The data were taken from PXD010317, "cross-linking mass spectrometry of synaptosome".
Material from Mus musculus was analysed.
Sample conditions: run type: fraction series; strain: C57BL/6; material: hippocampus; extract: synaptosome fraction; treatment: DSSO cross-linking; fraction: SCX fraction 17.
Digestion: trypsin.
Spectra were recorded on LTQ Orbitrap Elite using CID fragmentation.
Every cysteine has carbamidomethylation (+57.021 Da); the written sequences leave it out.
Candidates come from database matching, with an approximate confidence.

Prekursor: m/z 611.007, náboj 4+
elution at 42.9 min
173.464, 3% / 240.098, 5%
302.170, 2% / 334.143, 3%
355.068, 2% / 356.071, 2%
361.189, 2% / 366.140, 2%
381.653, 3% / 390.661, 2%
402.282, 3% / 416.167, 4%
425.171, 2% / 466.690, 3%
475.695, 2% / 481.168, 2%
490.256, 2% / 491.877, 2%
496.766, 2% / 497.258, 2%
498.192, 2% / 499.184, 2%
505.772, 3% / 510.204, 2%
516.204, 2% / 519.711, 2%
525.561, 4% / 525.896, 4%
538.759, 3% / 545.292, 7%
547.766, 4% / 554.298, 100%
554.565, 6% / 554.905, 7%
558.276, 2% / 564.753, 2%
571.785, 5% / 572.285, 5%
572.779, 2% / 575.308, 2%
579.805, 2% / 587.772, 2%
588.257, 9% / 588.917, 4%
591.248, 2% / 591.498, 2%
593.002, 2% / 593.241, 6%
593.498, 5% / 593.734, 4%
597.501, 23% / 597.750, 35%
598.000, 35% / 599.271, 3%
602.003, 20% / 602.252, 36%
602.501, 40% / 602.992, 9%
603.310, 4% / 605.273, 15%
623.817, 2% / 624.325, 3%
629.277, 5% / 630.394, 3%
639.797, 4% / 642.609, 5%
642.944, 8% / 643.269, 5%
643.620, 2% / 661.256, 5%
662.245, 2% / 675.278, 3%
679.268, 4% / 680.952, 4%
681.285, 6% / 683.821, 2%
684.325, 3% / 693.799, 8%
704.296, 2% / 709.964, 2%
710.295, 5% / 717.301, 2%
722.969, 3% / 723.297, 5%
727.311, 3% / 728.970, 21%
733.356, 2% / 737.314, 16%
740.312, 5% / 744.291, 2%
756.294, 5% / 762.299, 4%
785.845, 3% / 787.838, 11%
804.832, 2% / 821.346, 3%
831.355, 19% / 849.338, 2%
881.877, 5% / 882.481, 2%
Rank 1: QQGSDYTSTSEEEYGSHHSSPK (confidence 99%)
Modifications: none
Matched intensity: 24%
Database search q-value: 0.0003
Protein: Centrosomal protein of 170 kDa protein B (Cep170b, Q80U49)
Residues: 1239-1260
Organism: Mus musculus
Peak identities:
  240.098 b2-NH3
  491.877 y13³⁺
  498.192 b5-H2O
  516.204 b5
  525.561 y14³⁺
  525.896 y14³⁺ M+1
  564.753 y10²⁺
  588.257 y16³⁺
  629.277 y11²⁺
  642.609 y17³⁺
  642.944 y17³⁺ M+1
  661.256 b6-H2O
  662.245 b6-NH3
  679.268 b6
  680.952 y18³⁺
  681.285 y18³⁺ M+1
  693.799 y12²⁺
  709.964 y19³⁺
  710.295 y19³⁺ M+1
  728.970 y20³⁺
  737.314 y13²⁺
  762.299 b7-H2O
  787.838 y14²⁺
  831.355 y15²⁺
  849.338 b8-H2O
  881.877 y16²⁺